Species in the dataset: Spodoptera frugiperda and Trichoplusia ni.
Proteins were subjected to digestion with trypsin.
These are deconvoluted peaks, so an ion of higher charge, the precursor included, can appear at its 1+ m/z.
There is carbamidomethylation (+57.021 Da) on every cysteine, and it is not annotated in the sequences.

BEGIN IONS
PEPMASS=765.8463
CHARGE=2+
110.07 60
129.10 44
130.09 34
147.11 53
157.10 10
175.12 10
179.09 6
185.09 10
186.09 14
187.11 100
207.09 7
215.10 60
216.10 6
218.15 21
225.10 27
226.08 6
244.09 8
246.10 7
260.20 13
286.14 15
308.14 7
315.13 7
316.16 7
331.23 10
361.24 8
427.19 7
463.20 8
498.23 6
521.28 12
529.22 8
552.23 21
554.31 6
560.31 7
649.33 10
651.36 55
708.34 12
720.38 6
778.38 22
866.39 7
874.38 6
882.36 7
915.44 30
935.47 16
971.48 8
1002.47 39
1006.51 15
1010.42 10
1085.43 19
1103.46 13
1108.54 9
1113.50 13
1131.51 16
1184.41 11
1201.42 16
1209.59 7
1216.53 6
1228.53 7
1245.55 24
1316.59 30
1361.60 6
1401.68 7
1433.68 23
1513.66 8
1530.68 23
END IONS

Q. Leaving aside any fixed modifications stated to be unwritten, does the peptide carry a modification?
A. None.

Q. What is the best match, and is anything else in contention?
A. DVANESHEQCTLK
Conf.: very strong, 99%
Competing matches: none

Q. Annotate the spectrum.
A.
m/z 147.11: y1
m/z 260.20: y2
m/z 361.24: y3
m/z 521.28: y4
m/z 649.33: y5
m/z 778.38: y6
m/z 915.44: y7
m/z 1002.47: y8
m/z 1131.51: y9
m/z 1245.55: y10
m/z 1316.59: y11
m/z 708.34: y12^2+
m/z 215.10: b2
m/z 286.14: b3
m/z 529.22: b5
m/z 882.36: b8
m/z 1010.42: b9
m/z 129.10: y1-18
m/z 130.09: y1-17
m/z 1113.50: y9-18
m/z 1228.53: y10-17
m/z 187.11: a2
m/z 1530.68: precursor
m/z 186.09: AN internal
m/z 207.09: SH-18 internal
m/z 225.10: SH internal
m/z 226.08: NE-18 internal
m/z 244.09: NE internal
m/z 315.13: ANE internal
m/z 110.07: imm(H)

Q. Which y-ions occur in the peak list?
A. y1, y2, y3, y4, y5, y6, y7, y8, y9, y10, y11 and y12.